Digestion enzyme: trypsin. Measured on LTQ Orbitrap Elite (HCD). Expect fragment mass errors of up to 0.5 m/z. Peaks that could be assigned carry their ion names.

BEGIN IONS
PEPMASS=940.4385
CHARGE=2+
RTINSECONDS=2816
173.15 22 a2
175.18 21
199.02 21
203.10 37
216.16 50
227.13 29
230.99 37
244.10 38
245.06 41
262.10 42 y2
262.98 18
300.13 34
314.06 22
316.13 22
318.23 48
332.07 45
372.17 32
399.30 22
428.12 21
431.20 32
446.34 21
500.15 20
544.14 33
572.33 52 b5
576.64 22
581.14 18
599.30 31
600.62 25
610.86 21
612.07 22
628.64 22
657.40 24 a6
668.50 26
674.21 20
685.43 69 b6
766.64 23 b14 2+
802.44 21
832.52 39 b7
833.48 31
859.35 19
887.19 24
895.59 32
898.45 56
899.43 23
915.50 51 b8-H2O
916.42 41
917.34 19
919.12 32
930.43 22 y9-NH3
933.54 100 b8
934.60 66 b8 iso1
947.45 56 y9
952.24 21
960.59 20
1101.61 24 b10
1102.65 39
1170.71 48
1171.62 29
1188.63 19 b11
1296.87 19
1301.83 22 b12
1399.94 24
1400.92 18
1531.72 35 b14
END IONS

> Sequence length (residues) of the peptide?
It has 17 residues.

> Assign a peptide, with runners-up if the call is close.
{"LSYAHLFTPASIDDSQD": 0.99}

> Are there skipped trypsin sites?
None were missed.

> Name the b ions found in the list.
b5, b6, b7, b8, b10, b11, b12 and b14.

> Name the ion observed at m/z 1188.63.
m/z: 1188.63 | Ion: b11 | Description: the first 11 residues (LSYAHLFTPAS), charge 1+